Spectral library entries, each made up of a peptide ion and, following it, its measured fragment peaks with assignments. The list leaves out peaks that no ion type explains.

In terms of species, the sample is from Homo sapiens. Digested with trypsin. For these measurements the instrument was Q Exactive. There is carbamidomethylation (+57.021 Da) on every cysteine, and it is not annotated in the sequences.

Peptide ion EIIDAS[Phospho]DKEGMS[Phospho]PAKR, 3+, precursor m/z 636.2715
pico m/z 215.1389, int. 100 = a2
pico m/z 669.8027, int. 52 = y12-H3PO4²⁺
pico m/z 727.3108, int. 35 = y13-H3PO4²⁺
pico m/z 471.3042, int. 34 = y4
pico m/z 783.8509, int. 29 = y14-H3PO4²⁺
pico m/z 175.1190, int. 25 = y1
pico m/z 243.1337, int. 23 = b2
pico m/z 857.4297, int. 22 = y8-H3PO4
pico m/z 634.2799, int. 19 = y11-H3PO4²⁺
pico m/z 229.1181, int. 18 = int ID
pico m/z 493.2654, int. 16 = y9-H3PO4²⁺
pico m/z 550.7796, int. 12 = y10-H3PO4²⁺
pico m/z 542.2520, int. 12 = y9²⁺
pico m/z 826.3617, int. 9 = y7
pico m/z 540.3262, int. 9 = y5-H3PO4
pico m/z 225.1230, int. 8 = b2-H2O
pico m/z 236.1552, int. 5 = y4²⁺
pico m/z 201.1234, int. 5 = int ID-CO
pico m/z 303.2143, int. 5 = y2
pico m/z 338.2072, int. 5 = b3-H2O
pico m/z 270.6656, int. 4 = y5-H3PO4²⁺
pico m/z 638.3027, int. 4 = y5
Certainty: very strong, 99%

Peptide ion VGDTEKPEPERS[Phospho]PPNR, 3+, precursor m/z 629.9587
pico m/z 580.7967, int. 100 = y10-H3PO4²⁺
pico m/z 483.2698, int. 99 = y4
pico m/z 845.9135, int. 64 = y15-H3PO4²⁺
pico m/z 644.8450, int. 40 = y11-H3PO4²⁺
pico m/z 654.3174, int. 40 = b12-H3PO4²⁺
pico m/z 597.2970, int. 40 = parent-H3PO4³⁺
pico m/z 709.3671, int. 39 = y12-H3PO4²⁺
pico m/z 129.1025, int. 37 = a2
pico m/z 759.8933, int. 35 = y13-H3PO4²⁺
pico m/z 467.7483, int. 28 = y8-H3PO4²⁺
pico m/z 596.9391, int. 27 = y15³⁺
pico m/z 516.7364, int. 26 = y8²⁺
pico m/z 817.4008, int. 24 = y14-H3PO4²⁺
pico m/z 693.8310, int. 13 = y11²⁺
pico m/z 808.8871, int. 13 = y13²⁺
pico m/z 157.0981, int. 12 = b2
pico m/z 272.1249, int. 11 = b3
pico m/z 175.1202, int. 11 = y1
pico m/z 894.9061, int. 9 = y15²⁺
pico m/z 539.5915, int. 9 = y13³⁺
pico m/z 484.2033, int. 8 = b5-H2O
pico m/z 532.2691, int. 7 = y9-H3PO4²⁺
pico m/z 274.1043, int. 7 = int GDT
pico m/z 502.2174, int. 6 = b5
pico m/z 403.1463, int. 6 = int GDTE
pico m/z 256.0932, int. 6 = int GDT-H2O
pico m/z 466.2435, int. 6 = y4-NH3
pico m/z 213.0873, int. 5 = int TE-H2O
pico m/z 709.3625, int. 5 = b7-H2O
pico m/z 355.1620, int. 3 = b4-H2O
pico m/z 856.4059, int. 3 = b8
pico m/z 231.0976, int. 3 = int TE
pico m/z 373.1716, int. 3 = b4
Certainty: very strong, 99%